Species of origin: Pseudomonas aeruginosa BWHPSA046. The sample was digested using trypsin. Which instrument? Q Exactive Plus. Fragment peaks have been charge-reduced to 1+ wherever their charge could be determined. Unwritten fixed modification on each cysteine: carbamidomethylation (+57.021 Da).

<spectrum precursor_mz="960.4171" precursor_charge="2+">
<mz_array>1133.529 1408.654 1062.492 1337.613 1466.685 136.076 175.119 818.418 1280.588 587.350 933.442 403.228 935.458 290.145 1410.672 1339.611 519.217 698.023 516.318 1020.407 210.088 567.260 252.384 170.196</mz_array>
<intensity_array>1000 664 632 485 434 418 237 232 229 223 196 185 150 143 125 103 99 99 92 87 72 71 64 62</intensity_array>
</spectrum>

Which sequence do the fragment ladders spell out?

The precursor is at m/z 960.4171, its charge is 2+, and its neutral mass is 1918.820 Da.

y series, C-terminal residue first, counted from water plus a proton (19.018):
y1 175.119: +156.101 = R
y2 290.145: +115.026 = D
y3 403.228: +113.083 = L/I
y4 516.318: +113.090 = L/I
y5 587.350: +71.032 = A
y7 818.418: +231.068 = a gap consistent with A + C(+57.02)
y8 933.442: +115.024 = D
y9 1062.492: +129.050 = E
y10 1133.529: +71.037 = A
y11 1280.588: +147.059 = F
y12 1337.613: +57.025 = G
y13 1408.654: +71.041 = A
From the last y ion to the whole peptide (MH+): 511.17 = an unassigned stretch

Sequence with mass gaps: (511.17 Da)AGFAED(231.068 Da)ALLDR. Read L as L or I.

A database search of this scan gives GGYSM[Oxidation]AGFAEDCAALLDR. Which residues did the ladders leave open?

The gap of 511.17 is GGYSM[Oxidation], calculated 511.174.
The gap of 231.068 is C[Carbamidomethyl]A, calculated 231.068.
Peptide mass: 1918.819 Da (calculated).

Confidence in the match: 99%
Identified fragments:
ion	m/z
y1	175.119
y2	290.145
y3	403.228
y4	516.318
y5	587.350
y7	818.418
y8	933.442
y9	1062.492
y10	1133.529
y10++	567.260
y11	1280.588
y12	1337.613
y13	1408.654
b6-CH4SO	519.217
Imm-Y	136.076